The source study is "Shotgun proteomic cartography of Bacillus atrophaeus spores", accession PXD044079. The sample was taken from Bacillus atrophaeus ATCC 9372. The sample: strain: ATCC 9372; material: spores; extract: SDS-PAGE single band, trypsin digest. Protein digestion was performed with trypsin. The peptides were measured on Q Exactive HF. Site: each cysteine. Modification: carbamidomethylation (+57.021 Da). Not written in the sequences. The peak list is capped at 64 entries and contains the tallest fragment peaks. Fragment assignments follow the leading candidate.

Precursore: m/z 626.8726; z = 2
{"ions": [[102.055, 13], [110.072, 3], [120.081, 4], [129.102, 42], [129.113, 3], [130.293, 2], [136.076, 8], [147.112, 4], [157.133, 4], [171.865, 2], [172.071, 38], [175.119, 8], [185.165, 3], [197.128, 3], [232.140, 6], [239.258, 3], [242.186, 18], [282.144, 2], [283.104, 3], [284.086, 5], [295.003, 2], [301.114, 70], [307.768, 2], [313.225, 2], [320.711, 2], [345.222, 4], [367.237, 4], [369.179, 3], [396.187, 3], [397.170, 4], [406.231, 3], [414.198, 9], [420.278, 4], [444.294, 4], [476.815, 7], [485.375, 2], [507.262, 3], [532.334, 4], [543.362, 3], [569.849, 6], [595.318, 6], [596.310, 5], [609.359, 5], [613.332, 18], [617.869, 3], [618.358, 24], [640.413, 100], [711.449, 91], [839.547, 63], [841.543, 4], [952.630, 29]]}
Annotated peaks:
- y1, 175.119
- y2, 232.140
- y3, 345.222
- y4, 444.294
- y5, 543.362
- y6, 640.413
- y6(2+), 320.711
- y7, 711.449
- y8, 839.547
- y8(2+), 420.278
- y9, 952.630
- y9(2+), 476.815
- y11(2+), 569.849
- b2, 172.071
- b3, 301.114
- b4, 414.198
- b6, 613.332
- y10-H2O(2+), 532.334
- b3-H2O, 283.104
- b3-NH3, 284.086
- b4-H2O, 396.187
- b4-NH3, 397.170
- b6-H2O, 595.318
- b6-NH3, 596.310
- precursor-H2O(2+), 617.869
- precursor-NH3(2+), 618.358
- int. PV, 197.128
- int. LK, 242.186
- int. LKA, 313.225
- int. APVV, 367.237
- Imm-E, 102.055
- Imm-R, 129.113
Putative peptide: NGELKAPVVIGR (99%)
Mods: none
Monoisotopic mass: 1251.7299 Da
Bonds covered: 11 of 11
Protein: Urocanate hydratase (hutU, A0ABM5M2R1)
Location: 427-438
Taxon: Bacillus atrophaeus
Measured neutral mass: 1251.731 Da
Residues the ladder does not order: none